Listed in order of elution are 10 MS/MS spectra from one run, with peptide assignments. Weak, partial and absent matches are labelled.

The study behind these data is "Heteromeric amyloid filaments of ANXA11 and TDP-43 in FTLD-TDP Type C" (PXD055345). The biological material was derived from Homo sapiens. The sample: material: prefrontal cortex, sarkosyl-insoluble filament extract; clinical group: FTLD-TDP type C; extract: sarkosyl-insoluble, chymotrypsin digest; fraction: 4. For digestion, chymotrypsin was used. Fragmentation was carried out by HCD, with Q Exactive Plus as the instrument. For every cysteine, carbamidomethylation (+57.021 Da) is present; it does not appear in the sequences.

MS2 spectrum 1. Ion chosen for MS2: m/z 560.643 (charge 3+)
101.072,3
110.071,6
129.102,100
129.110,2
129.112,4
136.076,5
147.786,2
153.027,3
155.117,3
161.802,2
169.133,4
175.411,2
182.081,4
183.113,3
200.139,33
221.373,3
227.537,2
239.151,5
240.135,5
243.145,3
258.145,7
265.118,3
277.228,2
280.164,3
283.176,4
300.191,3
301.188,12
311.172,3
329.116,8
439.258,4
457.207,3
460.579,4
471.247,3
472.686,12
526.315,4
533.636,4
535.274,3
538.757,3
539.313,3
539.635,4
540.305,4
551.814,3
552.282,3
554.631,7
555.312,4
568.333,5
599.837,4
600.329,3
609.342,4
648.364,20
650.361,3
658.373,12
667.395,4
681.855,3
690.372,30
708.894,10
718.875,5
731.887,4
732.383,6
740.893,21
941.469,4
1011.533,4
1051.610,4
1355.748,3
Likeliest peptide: AKTPVNKKNIEKM[Oxidation]Y [probable, 90%]
Calculated monoisotopic mass: 1678.9076 Da
Matched intensity: 42%
Bond coverage: 6 of 13
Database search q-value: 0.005
Protein match: DNA-dependent protein kinase catalytic subunit (PRKDC, P78527)
Marked peaks: {"136.076": "immonium Y", "182.081": "y1", "183.113": "b2-NH3", "200.139": "b2", "265.118": "y2-CH4SO", "283.176": "b3-H2O", "301.188": "b3", "311.172": "int PVN", "329.116": "y2", "457.207": "y3", "460.579": "y11³⁺", "471.247": "y7²⁺", "539.313": "p-CH4SO³⁺", "554.631": "p-H2O³⁺", "658.373": "y11-CH4SO²⁺", "667.395": "b12-H2O²⁺", "681.855": "y11-NH3²⁺", "690.372": "y11²⁺", "708.894": "y12-CH4SO²⁺", "731.887": "y12-H2O²⁺", "732.383": "y12-NH3²⁺", "740.893": "y12²⁺", "941.469": "y7"}

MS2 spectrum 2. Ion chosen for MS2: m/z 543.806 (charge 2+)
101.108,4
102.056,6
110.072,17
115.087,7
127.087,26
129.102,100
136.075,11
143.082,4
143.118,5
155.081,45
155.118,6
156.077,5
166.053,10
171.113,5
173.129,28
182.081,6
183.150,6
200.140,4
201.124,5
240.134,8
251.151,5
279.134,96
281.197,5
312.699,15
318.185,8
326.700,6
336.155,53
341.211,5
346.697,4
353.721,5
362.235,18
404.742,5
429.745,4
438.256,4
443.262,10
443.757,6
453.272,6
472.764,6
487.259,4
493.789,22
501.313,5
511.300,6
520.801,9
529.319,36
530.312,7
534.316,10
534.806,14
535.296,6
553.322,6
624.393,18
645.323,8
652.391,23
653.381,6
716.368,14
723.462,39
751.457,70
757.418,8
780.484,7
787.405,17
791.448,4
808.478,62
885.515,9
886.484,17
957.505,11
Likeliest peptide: RKGPNVVGPY [secure, 99%]
Calculated monoisotopic mass: 1085.5982 Da
Matched intensity: 44%
Bond coverage: 5 of 9
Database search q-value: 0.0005
Protein match: NADH-ubiquinone oxidoreductase chain 1 (MT-ND1, P03886)
Marked peaks: {"101.108": "immonium K", "136.075": "immonium Y", "182.081": "y1", "279.134": "y2", "318.185": "b6-NH3²⁺", "326.700": "b6²⁺", "336.155": "y3", "404.742": "b8²⁺", "453.272": "b9²⁺", "534.806": "p-H2O²⁺", "535.296": "p-NH3²⁺", "553.322": "b5", "624.393": "a6", "652.391": "b6", "723.462": "a7", "751.457": "b7", "780.484": "a8", "791.448": "b8-NH3", "808.478": "b8"}

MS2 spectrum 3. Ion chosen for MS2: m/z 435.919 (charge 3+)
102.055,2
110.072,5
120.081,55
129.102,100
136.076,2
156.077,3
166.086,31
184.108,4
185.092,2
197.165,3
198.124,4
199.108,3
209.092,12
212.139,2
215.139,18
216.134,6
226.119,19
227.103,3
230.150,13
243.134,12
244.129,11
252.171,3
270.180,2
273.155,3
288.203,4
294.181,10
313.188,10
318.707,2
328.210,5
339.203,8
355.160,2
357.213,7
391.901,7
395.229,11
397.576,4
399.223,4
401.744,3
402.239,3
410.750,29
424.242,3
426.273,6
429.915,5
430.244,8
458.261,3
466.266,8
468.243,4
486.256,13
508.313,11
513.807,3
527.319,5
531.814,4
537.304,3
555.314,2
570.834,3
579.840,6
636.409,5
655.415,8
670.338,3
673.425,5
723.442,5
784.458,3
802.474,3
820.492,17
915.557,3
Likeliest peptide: DKLEPSKITKF [secure, 99%]
Calculated monoisotopic mass: 1304.7340 Da
Matched intensity: 66%
Bond coverage: 10 of 10
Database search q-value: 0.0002
Protein match: ATP synthase F(1) complex subunit alpha, mitochondrial (ATP5F1A, P25705)
Marked peaks: {"102.055": "immonium E", "120.081": "immonium F", "166.086": "y1", "185.092": "int PS", "212.139": "int TK-H2O", "215.139": "int IT", "216.134": "a2", "226.119": "b2-H2O", "227.103": "b2-NH3", "230.150": "int TK", "243.134": "int LE", "244.129": "b2", "294.181": "y2", "313.188": "int PSK", "318.707": "y5²⁺", "339.203": "b3-H2O", "357.213": "b3", "395.229": "y3", "397.576": "y10³⁺", "401.744": "y7-H2O²⁺", "402.239": "y7-NH3²⁺", "410.750": "y7²⁺", "426.273": "int PSKI", "429.915": "p-H2O³⁺", "430.244": "p-NH3³⁺", "458.261": "a4", "466.266": "y8-H2O²⁺", "468.243": "b4-H2O", "486.256": "b4", "508.313": "y4", "527.319": "int PSKIT", "531.814": "y9²⁺", "570.834": "b10²⁺", "636.409": "y5", "655.415": "int PSKITK", "670.338": "b6", "723.442": "y6", "802.474": "y7-H2O", "820.492": "y7"}

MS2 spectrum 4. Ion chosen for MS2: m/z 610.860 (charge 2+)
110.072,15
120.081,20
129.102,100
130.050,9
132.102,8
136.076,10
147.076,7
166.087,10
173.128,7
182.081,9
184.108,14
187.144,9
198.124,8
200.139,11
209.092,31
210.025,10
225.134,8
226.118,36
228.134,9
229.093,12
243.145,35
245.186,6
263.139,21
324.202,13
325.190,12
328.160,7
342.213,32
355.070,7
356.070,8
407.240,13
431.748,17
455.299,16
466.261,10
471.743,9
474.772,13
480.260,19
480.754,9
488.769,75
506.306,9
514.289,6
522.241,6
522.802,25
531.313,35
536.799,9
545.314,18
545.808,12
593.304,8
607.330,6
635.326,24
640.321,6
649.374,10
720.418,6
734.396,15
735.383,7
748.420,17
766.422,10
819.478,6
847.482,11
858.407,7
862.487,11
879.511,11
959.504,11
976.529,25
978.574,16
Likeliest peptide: NKVLGHVNNIL [secure, 99%]
Calculated monoisotopic mass: 1219.7037 Da
Matched intensity: 47%
Bond coverage: 7 of 10
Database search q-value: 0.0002
Protein match: Ganglioside-induced differentiation-associated protein 1 (GDAP1, Q8TB36)
Marked peaks: {"110.072": "immonium H", "132.102": "y1", "200.139": "int NI-CO", "225.134": "b2-H2O", "226.118": "b2-NH3", "228.134": "int NI", "229.093": "int NN", "243.145": "b2", "245.186": "y2", "324.202": "b3-H2O", "325.190": "b6²⁺", "328.160": "int VNN", "342.213": "b3", "407.240": "int VLGH", "431.748": "b8²⁺", "455.299": "b4", "480.260": "b9-NH3²⁺", "488.769": "b9²⁺", "536.799": "b10-NH3²⁺", "545.314": "b10²⁺", "649.374": "b6", "766.422": "y7", "862.487": "b8", "879.511": "y8", "959.504": "b9-NH3", "976.529": "b9", "978.574": "y9"}

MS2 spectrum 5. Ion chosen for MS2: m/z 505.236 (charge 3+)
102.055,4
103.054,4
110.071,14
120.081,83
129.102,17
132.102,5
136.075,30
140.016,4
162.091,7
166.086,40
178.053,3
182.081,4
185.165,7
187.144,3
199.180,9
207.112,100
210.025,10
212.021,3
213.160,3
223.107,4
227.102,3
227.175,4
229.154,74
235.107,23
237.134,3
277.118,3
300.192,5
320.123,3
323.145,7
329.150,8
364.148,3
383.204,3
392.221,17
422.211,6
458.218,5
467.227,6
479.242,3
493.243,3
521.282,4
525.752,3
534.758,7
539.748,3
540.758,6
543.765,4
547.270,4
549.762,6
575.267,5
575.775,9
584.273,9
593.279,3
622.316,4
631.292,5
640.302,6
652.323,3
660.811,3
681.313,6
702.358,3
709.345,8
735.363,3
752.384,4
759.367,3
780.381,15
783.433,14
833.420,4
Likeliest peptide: SFEGPEKVHSSYF [secure, 99%]
Calculated monoisotopic mass: 1512.6885 Da
Matched intensity: 53%
Bond coverage: 6 of 12
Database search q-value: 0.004
Protein match: IQ motif and SEC7 domain-containing protein 1 (IQSEC1, Q6DN90)
Marked peaks: {"102.055": "immonium E", "110.071": "immonium H", "120.081": "immonium F", "136.075": "immonium Y", "166.086": "y1", "207.112": "a2", "227.102": "int PE", "235.107": "b2", "237.134": "int VH", "277.118": "int FE", "329.150": "y2", "364.148": "b3", "540.758": "b10-H2O²⁺", "547.270": "y9²⁺", "549.762": "b10²⁺", "575.775": "y10²⁺", "584.273": "b11-H2O²⁺", "593.279": "b11²⁺", "631.292": "y11-H2O²⁺", "640.302": "y11²⁺"}
Probable second peptide in the scan: GQHVVGMAPL (2+, m/z 504.77): y1 132.102, y2 229.154, y3 300.192, b3 323.145, b4 422.211, b5 521.282, b7 709.345, b8 780.381

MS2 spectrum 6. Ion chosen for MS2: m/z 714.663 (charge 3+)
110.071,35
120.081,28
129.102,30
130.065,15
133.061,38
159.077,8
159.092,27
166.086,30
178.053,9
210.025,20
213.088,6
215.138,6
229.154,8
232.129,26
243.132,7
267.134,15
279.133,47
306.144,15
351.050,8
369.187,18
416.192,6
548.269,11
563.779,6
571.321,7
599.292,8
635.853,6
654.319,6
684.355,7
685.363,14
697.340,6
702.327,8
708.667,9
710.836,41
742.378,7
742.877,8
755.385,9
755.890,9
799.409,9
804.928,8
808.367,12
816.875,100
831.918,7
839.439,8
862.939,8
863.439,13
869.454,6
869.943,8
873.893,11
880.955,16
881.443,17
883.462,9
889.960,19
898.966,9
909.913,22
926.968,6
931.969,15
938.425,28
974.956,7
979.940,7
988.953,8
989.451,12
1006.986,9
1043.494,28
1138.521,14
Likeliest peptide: RPDSPGSGNARPNNPDWGTF [probable, 90%]
Calculated monoisotopic mass: 2140.9675 Da
Matched intensity: 39%
Bond coverage: 7 of 19
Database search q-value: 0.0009
Protein match: Fibrinogen alpha chain (FGA, P02671)
Marked peaks: {"120.081": "immonium F", "159.092": "immonium W", "166.086": "y1", "267.134": "y2", "306.144": "y3-H2O", "369.187": "b3", "548.269": "b11²⁺", "702.327": "b14-NH3²⁺", "710.836": "b14²⁺", "808.367": "b16-NH3²⁺", "816.875": "b16²⁺", "909.913": "b17²⁺", "938.425": "b18²⁺", "979.940": "b19-H2O²⁺", "988.953": "b19²⁺", "989.451": "b19²⁺+i"}

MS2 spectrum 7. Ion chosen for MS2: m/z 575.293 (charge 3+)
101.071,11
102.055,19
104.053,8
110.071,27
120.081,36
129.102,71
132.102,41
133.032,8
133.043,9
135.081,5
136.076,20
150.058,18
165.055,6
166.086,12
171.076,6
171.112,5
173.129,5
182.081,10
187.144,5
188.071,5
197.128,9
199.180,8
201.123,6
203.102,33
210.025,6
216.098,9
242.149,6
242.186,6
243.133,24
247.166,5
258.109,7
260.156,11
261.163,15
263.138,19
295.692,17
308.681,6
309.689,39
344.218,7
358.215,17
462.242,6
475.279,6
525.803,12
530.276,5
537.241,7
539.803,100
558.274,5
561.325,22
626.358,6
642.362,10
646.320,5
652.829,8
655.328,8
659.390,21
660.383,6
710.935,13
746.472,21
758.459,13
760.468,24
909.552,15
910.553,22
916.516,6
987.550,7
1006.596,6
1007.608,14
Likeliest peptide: KIFVGNVSAACTSQEL [probable, 90%]
Calculated monoisotopic mass: 1722.8611 Da
Matched intensity: 22%
Bond coverage: 6 of 15
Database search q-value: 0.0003
Protein match: RNA-binding protein 14 (RBM14, Q96PK6)
Marked peaks: {"101.071": "immonium Q", "102.055": "immonium E", "120.081": "immonium F", "132.102": "y1", "133.043": "immonium C(cam)", "242.186": "b2", "243.133": "y2-H2O", "642.362": "b6-NH3", "659.390": "b6", "758.459": "b7", "916.516": "b9", "987.550": "b10"}

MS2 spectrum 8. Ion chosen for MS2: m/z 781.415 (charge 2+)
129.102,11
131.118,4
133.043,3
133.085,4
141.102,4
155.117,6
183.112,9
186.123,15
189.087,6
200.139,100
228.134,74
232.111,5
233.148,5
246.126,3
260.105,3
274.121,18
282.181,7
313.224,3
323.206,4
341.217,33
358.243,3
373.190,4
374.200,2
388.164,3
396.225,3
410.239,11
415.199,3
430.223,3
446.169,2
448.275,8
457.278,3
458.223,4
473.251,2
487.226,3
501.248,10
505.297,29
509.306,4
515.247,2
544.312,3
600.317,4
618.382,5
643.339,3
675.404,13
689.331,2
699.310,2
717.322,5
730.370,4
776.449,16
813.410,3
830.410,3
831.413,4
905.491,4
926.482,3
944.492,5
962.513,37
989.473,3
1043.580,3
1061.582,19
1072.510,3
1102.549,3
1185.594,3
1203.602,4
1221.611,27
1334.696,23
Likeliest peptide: NILCVGETGLGKSTL [uncertain, 50%]; alternatively NILCVGETGIGKSTL [uncertain, 50%]
The sequence fits with Ile and with Leu.
Marked peaks (best match): {"133.043": "immonium C(cam)", "186.123": "int GK", "189.087": "int ST", "200.139": "a2", "228.134": "b2", "232.111": "int CV-CO", "233.148": "y2", "246.126": "int LC-CO", "260.105": "int CV", "274.121": "int LC", "313.224": "a3", "323.206": "b3-H2O", "341.217": "b3", "373.190": "int LCV", "374.200": "int GKST", "446.169": "int CVGE", "448.275": "y4", "473.251": "y10-NH3²⁺", "501.248": "b4", "505.297": "y5", "600.317": "b5", "618.382": "y6", "675.404": "y7", "776.449": "y8", "905.491": "y9", "962.513": "y10", "1043.580": "y11-H2O", "1061.582": "y11", "1203.602": "y12-H2O", "1221.611": "y12", "1334.696": "y13"}

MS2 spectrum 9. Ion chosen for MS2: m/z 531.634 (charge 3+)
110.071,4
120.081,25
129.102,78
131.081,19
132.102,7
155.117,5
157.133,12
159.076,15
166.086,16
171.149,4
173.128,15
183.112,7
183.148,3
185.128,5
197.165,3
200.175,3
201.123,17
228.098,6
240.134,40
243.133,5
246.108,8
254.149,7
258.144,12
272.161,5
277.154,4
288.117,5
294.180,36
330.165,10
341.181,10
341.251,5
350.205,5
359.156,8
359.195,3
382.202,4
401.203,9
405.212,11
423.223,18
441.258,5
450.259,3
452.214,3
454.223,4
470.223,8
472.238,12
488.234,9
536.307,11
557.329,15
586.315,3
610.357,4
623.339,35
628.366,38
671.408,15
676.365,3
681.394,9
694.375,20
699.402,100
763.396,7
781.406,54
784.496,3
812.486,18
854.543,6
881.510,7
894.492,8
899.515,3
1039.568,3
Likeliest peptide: KVLSEAAISASLEKF [secure, 99%]
Calculated monoisotopic mass: 1591.8821 Da
Matched intensity: 81%
Bond coverage: 11 of 14
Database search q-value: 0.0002
Protein match: Fatty acid CoA ligase Acsl3 (ACSL3, O95573)
Marked peaks: {"120.081": "immonium F", "131.081": "int SA-CO", "157.133": "int AI-CO", "159.076": "int SA", "166.086": "y1", "173.128": "int LS-CO", "183.112": "int LS-H2O", "185.128": "int AI", "200.175": "a2", "201.123": "int LS", "228.098": "int SAS-H2O", "240.134": "int EK-H2O", "243.133": "int LE", "246.108": "int SAS", "254.149": "int AIS-H2O", "258.144": "int EK", "272.161": "int AIS", "277.154": "y2-NH3", "288.117": "int SEA", "294.180": "y2", "330.165": "int LSE", "341.251": "b3", "350.205": "b7²⁺", "359.156": "int SEAA", "359.195": "int ISAS", "382.202": "y7-H2O²⁺", "401.203": "int LSEA", "405.212": "y3-H2O", "423.223": "y3", "441.258": "b9-H2O²⁺", "450.259": "b9²⁺", "536.307": "y4", "557.329": "b5", "610.357": "b6-H2O", "623.339": "y5", "628.366": "b6", "671.408": "a7", "676.365": "y6-H2O", "681.394": "b7-H2O", "694.375": "y6", "699.402": "b7", "763.396": "y7-H2O", "781.406": "y7", "784.496": "a8", "812.486": "b8", "881.510": "b9-H2O", "894.492": "y8", "899.515": "b9", "1039.568": "b11-H2O"}

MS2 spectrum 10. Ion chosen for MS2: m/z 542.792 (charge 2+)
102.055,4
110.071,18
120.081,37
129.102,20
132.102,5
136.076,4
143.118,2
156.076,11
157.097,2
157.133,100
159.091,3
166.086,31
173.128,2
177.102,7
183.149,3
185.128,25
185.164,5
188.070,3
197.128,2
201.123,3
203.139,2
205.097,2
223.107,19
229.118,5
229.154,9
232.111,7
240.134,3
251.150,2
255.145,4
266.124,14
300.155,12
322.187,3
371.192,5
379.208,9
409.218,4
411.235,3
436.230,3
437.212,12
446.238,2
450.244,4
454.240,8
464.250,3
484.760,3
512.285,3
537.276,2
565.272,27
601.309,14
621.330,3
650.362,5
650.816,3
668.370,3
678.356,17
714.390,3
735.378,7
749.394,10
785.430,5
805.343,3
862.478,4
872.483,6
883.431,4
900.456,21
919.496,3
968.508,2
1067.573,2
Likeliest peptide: AIDAIHQLGF [secure, 99%]
Calculated monoisotopic mass: 1083.5713 Da
Matched intensity: 66%
Bond coverage: 8 of 9
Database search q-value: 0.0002
Protein match: Serine/threonine-protein kinase 38-like (STK38L, Q9Y2H1)
Marked peaks: {"110.071": "immonium H", "120.081": "immonium F", "157.133": "a2", "166.086": "y1", "185.128": "b2", "201.123": "int ID-CO", "205.097": "y2-H2O", "223.107": "y2", "229.118": "int ID", "251.150": "int IH", "266.124": "int HQ", "300.155": "b3", "322.187": "int AIH", "371.192": "b4", "379.208": "int IHQ", "436.230": "int HQLG", "437.212": "int DAIH", "446.238": "y4-H2O", "450.244": "int AIHQ", "464.250": "y4", "601.309": "y5", "621.330": "b6", "714.390": "y6", "749.394": "b7", "785.430": "y7", "862.478": "b8", "883.431": "y8-NH3", "900.456": "y8", "919.496": "b9"}